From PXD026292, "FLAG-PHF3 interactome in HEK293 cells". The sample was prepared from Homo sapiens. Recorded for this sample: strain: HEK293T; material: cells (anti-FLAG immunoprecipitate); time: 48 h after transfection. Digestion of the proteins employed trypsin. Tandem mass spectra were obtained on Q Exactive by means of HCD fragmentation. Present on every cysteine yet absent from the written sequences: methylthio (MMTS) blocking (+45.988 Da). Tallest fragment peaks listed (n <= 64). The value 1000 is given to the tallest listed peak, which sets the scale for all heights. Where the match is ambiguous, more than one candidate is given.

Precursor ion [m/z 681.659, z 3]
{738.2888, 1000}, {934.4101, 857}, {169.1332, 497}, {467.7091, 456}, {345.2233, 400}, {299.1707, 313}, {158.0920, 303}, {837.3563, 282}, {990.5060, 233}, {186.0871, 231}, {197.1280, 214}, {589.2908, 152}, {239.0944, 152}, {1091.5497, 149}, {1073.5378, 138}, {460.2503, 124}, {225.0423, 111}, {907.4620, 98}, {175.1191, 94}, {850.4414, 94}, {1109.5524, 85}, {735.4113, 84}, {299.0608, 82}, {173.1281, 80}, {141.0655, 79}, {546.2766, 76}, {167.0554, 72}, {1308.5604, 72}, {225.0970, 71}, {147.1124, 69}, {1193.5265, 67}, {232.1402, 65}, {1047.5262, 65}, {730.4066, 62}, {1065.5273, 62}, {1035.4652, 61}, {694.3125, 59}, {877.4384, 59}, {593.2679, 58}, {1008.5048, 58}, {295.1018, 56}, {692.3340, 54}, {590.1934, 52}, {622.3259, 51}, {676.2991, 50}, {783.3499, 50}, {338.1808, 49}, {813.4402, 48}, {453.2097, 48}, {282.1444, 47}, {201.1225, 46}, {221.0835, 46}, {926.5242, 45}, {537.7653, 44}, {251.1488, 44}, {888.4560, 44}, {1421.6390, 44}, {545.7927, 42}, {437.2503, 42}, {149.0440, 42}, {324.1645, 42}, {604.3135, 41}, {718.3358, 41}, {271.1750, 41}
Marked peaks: y1+ +R at 175.1191, y2+ +G at 232.1402, y3+ +I at 345.2233, y4+ +D at 460.2503, y5+ +E at 589.2908, y6+ +C at 738.2888, y7+ +V at 837.3563, y8+ +P at 934.4101, y8++ at 467.7091, y9+ +T at 1035.4652, y11+ +GT at 1193.5265, y12+ +D at 1308.5604, y13+ +L at 1421.6390, b2+ +NA at 186.0871, b3+ +L at 299.1707, b6+ +VSH at 622.3259, b7+ +L at 735.4113, b8+ +D at 850.4414, b9+ +G at 907.4620, b10+ +T at 1008.5048, b11+ +T at 1109.5524, b3-NH3+ at 282.1444, b6-H2O+ at 604.3135, b10-H2O+ at 990.5060, b11-H2O+ at 1091.5497, b11-H2O++ at 546.2766, b15-H2O++ at 783.3499, a2+ at 158.0920, a3+ at 271.1750, int. PV-CO at 169.1332, int. PV at 197.1280, int. SH at 225.0970, int. HL at 251.1488, int. VSH at 324.1645, int. SHL at 338.1808, int. LVSH at 437.2503, int. SHLD at 453.2097, int. PVCED at 590.1934
Likeliest peptide: NALVSHLDGTTPVCEDIGR
Probability: 0.99
PTMs: only the fixed ones
Molecular formula: C84H139N25O30S2
Calculated mass: 2041.9561 Da
Backbone bonds with an ion: 15 of 18
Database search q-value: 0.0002
Protein: Cytochrome b-c1 complex subunit 1, mitochondrial (UQCRC1, P31930)